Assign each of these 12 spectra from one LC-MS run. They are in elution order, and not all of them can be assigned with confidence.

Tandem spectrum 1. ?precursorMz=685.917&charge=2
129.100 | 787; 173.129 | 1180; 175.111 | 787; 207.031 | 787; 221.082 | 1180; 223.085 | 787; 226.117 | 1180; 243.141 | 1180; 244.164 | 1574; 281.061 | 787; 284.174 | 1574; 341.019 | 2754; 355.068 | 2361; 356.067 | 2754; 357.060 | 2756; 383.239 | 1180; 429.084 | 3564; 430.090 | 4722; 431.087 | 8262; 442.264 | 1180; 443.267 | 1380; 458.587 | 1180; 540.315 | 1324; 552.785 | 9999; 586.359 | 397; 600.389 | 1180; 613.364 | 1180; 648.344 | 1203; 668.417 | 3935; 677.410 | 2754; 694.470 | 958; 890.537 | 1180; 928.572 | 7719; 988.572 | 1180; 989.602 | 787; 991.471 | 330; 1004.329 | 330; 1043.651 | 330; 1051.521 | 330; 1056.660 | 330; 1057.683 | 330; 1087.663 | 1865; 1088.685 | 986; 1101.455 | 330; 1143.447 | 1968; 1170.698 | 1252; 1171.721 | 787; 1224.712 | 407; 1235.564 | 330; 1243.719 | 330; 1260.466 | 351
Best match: SINKPHVLVVHK
Posterior probability: 0.99
Modified residues: none; Intensity explained: 25%
Ion assignments: {"173.129": "a2", "284.174": "y2", "383.239": "y3", "443.267": "b4", "540.315": "b5", "677.410": "parent-NH3 2+", "694.470": "y6", "928.572": "y8", "1056.660": "y9", "1087.663": "b10", "1170.698": "y10", "1224.712": "b11"}

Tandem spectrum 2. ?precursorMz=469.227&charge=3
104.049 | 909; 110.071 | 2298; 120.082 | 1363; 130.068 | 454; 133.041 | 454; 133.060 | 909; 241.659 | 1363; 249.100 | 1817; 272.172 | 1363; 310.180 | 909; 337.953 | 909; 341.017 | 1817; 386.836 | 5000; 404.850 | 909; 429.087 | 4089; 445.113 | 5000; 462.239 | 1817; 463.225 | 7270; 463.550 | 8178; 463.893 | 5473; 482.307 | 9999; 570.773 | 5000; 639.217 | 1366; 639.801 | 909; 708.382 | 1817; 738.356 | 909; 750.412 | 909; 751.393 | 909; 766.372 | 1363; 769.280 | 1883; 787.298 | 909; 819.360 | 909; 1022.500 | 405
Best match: QHMC[Carbamidomethyl]VMHPLPR
Posterior probability: 0.99
Modified residues: carbamidomethylation on C4; Intensity explained: 52%
Ion assignments: {"110.071": "immonium H", "241.659": "y4 2+", "249.100": "b2-NH3", "272.172": "y2", "463.225": "parent-H2O 3+", "463.550": "parent-NH3 3+", "482.307": "y4", "570.773": "y9 2+", "750.412": "y6", "769.280": "b6-H2O", "787.298": "b6"}

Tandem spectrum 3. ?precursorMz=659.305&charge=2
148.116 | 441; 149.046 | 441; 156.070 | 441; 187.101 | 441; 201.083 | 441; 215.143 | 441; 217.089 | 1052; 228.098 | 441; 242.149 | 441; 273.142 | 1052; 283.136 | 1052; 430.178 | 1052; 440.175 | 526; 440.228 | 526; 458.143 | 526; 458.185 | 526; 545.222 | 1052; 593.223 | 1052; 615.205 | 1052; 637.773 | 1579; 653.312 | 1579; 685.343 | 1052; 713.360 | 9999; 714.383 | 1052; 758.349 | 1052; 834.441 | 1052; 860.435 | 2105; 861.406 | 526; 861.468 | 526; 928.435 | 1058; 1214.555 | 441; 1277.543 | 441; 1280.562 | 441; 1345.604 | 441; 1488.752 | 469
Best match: EAGAEFPPETNR
Posterior probability: 0.60
Ion assignments: {"440.175": "b5-H2O", "458.185": "b5", "713.360": "y6", "860.435": "y7"}

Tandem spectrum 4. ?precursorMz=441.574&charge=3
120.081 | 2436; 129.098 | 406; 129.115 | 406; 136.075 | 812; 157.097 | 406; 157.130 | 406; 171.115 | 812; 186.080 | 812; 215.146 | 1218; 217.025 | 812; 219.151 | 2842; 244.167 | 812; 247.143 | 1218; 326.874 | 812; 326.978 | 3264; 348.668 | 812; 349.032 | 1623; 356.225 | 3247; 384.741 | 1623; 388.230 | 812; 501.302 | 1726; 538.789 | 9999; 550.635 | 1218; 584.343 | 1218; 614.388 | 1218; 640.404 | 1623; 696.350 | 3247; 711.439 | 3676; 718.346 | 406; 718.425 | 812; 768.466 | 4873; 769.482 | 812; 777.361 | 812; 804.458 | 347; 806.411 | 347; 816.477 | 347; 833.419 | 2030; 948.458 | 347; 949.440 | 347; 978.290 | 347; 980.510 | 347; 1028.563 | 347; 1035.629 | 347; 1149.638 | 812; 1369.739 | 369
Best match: FVSVDERFVPK
Posterior probability: 0.80
Ion assignments: {"120.081": "immonium F", "129.115": "immonium R", "219.151": "a2", "244.167": "y2", "247.143": "b2", "388.230": "y6 2+", "538.789": "y9 2+", "833.419": "b7"}

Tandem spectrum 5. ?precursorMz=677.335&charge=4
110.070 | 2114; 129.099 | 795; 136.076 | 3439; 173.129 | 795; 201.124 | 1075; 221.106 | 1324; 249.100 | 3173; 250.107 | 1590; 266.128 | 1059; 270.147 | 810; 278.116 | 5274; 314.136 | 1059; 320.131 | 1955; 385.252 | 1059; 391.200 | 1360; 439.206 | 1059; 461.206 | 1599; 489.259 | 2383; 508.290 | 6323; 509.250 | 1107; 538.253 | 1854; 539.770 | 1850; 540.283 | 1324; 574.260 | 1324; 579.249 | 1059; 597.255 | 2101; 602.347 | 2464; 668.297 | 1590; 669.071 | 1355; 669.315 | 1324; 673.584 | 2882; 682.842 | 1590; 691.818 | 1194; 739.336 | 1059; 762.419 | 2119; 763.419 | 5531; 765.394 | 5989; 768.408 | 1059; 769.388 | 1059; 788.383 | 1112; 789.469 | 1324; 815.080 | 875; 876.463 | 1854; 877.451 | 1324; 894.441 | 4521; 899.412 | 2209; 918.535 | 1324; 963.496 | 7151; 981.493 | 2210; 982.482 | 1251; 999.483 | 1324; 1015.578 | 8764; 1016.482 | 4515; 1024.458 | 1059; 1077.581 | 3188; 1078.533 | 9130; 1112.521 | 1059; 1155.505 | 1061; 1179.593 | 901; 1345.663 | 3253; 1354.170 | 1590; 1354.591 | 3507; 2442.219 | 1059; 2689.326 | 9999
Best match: QHAFAHIDNHLDKTPSEYIQWR
Posterior probability: 0.90
Modified residues: none; Intensity explained: 35%
Ion assignments: {"110.070": "immonium H", "136.076": "immonium Y", "249.100": "b2-NH3", "266.128": "b2", "314.136": "internal-PSE", "320.131": "b3-NH3", "439.206": "y6-NH3 2+", "489.259": "y3", "538.253": "b5-NH3", "539.770": "y8 2+", "602.347": "y4", "691.818": "b12-NH3 2+", "765.394": "y5", "768.408": "y12 2+", "788.383": "b7-NH3", "894.441": "y6", "981.493": "y7", "999.483": "y16-NH3 2+", "1016.482": "b9-H2O", "1078.533": "y8", "1179.593": "y9"}

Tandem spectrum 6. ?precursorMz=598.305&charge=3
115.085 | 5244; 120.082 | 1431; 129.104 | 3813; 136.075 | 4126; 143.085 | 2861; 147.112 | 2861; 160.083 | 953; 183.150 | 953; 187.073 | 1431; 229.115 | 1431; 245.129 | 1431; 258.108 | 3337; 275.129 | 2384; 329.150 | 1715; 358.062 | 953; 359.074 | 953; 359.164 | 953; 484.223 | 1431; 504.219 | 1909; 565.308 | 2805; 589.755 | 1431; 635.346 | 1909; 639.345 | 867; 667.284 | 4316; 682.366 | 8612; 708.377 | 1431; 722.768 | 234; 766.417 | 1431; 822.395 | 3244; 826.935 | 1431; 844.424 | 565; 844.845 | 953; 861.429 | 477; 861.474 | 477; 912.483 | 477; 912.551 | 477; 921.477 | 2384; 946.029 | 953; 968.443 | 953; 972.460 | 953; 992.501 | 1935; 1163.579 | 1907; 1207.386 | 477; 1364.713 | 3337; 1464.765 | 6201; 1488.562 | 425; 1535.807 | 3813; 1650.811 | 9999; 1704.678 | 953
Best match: AADATSIWGERPIYSR
Posterior probability: 0.90
Modified residues: none; Intensity explained: 48%
Ion assignments: {"115.085": "a2", "136.075": "immonium Y", "187.073": "internal-AD", "245.129": "y2-NH3", "258.108": "b3", "329.150": "b4", "635.346": "y5", "682.366": "y11 2+", "861.429": "y15 2+", "1163.579": "y9", "1464.765": "y12", "1535.807": "y13", "1650.811": "y14"}

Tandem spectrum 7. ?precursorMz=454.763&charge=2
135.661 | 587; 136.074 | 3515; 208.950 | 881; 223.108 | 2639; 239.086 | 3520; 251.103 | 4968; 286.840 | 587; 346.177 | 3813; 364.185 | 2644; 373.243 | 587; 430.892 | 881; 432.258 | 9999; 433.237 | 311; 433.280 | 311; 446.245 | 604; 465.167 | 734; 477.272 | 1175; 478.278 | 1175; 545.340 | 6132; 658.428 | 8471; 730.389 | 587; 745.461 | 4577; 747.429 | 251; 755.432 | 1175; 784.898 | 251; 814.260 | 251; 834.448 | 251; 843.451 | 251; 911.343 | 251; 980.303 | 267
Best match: YSLLGSIR
Posterior probability: 0.99
Modified residues: none; Intensity explained: 79%
Ion assignments: {"136.074": "immonium Y", "223.108": "a2", "251.103": "b2", "346.177": "b3-H2O", "364.185": "b3", "432.258": "y4", "446.245": "parent-NH3 2+", "477.272": "b4", "545.340": "y5", "658.428": "y6", "745.461": "y7"}

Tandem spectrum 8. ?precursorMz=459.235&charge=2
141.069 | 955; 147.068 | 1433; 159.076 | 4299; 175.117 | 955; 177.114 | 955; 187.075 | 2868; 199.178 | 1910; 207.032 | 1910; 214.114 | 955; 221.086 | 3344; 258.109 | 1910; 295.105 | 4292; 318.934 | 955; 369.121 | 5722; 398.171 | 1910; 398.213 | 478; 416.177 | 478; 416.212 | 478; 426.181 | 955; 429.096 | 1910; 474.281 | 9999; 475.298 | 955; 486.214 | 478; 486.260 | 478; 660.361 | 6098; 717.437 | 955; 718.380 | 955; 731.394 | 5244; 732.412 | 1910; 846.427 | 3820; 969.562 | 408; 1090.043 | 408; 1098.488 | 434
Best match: ADAWWLR
Posterior probability: 0.95
Modified residues: none; Intensity explained: 51%
Ion assignments: {"159.076": "a2", "175.117": "y1", "187.075": "b2", "258.109": "b3", "426.181": "b4-H2O", "474.281": "y3", "660.361": "y4", "731.394": "y5", "846.427": "y6"}

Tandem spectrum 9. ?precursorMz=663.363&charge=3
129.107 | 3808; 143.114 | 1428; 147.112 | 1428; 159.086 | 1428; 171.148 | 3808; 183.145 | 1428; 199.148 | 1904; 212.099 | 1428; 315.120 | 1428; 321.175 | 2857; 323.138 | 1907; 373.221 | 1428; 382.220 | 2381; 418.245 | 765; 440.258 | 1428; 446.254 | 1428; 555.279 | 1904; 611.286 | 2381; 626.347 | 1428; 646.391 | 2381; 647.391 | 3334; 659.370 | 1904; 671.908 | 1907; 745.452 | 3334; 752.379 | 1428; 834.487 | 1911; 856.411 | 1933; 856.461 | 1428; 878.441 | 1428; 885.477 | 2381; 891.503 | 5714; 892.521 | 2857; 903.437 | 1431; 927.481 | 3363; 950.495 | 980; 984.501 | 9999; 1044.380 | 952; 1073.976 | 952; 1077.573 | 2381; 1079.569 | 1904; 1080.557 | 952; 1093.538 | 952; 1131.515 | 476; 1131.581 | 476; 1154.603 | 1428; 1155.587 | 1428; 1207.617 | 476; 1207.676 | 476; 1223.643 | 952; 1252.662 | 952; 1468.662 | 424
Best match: HAALVATVAGLGATLSAYSSK
Posterior probability: 0.90
Modified residues: none; Intensity explained: 38%
Ion assignments: {"147.112": "y1", "321.175": "y3", "373.221": "b8-H2O 2+", "382.220": "b8 2+", "446.254": "b10 2+", "555.279": "y5", "834.487": "b9", "891.503": "b10", "927.481": "y9", "984.501": "y10", "1079.569": "y11-H2O", "1080.557": "y11-NH3", "1154.603": "y12", "1207.617": "y13-H2O"}

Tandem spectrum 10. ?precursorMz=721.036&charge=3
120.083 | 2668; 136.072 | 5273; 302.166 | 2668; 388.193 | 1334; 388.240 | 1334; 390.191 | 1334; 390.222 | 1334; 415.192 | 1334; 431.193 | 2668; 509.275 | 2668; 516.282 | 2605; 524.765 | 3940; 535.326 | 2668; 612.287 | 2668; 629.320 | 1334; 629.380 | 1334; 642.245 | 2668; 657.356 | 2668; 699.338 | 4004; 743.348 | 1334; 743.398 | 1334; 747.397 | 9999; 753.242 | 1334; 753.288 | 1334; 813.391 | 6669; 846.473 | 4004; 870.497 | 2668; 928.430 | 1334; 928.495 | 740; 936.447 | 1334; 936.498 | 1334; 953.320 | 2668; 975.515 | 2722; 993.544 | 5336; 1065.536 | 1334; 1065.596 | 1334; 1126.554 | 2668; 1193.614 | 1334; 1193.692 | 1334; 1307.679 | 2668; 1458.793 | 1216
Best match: GMIELLSEANQEVPDFLQK
Posterior probability: 0.90
Modified residues: none; Intensity explained: 27%
Ion assignments: {"120.083": "immonium F", "431.193": "b4", "535.326": "y4", "657.356": "b6", "747.397": "y6", "846.473": "y7", "975.515": "y8"}

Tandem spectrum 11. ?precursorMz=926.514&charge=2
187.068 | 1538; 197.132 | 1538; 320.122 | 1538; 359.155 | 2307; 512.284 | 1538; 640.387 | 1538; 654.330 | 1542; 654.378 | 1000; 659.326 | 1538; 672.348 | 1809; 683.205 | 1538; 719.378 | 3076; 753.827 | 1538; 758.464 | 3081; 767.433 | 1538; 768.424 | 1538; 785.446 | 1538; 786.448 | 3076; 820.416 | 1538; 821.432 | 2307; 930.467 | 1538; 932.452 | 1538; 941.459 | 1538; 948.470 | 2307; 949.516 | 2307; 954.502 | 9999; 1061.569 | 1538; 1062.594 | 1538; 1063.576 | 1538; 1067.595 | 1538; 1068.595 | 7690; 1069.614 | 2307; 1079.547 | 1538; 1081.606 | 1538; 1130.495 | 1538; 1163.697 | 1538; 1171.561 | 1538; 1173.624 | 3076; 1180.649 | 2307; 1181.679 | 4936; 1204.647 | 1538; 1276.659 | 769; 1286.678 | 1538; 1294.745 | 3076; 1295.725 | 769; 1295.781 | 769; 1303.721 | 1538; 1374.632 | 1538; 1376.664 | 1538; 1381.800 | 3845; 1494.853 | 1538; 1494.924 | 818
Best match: ATGELSLLLNSLQFAFK
Posterior probability: 0.90
Modified residues: none; Intensity explained: 22%
Ion assignments: {"359.155": "b4", "512.284": "y4", "672.348": "b7", "767.433": "b8-H2O", "785.446": "b8", "954.502": "y8", "1067.595": "y9", "1081.606": "b11-H2O", "1180.649": "y10"}
Likely interfering peptide: GFDLPEC[Carbamidomethyl]VNKDVVELLQTC[Carbamidomethyl]LDALK (3+, m/z 926.14): b3 320.122, y6 719.378, y7 820.416, y9 1061.569, b12 1374.632

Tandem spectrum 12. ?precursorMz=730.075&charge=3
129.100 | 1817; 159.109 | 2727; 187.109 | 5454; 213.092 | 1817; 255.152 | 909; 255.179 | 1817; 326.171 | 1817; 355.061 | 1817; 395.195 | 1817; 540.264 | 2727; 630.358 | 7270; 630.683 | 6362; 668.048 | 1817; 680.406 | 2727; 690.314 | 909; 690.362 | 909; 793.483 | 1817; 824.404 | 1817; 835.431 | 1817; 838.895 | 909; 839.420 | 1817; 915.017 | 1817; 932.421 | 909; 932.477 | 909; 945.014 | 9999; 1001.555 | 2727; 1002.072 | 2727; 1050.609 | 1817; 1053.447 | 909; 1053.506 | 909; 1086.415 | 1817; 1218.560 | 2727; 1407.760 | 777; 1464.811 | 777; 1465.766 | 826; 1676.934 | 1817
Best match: SVLPDLVDADLEKLVSTFVK
Posterior probability: 0.90
Modified residues: none; Intensity explained: 38%
Ion assignments: {"187.109": "b2", "326.171": "internal-LPD", "540.264": "internal-PDLVD", "680.406": "y6", "793.483": "y7", "945.014": "y17 2+", "1001.555": "y18 2+", "1050.609": "y9", "1464.811": "y13", "1676.934": "y15"}

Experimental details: Conditions of this sample: organism: Schwanniomyces etchellsii; strain: CECT 11406; material: yeast cells. Proteins were digested with trypsin. Recorded on TripleTOF 6600+.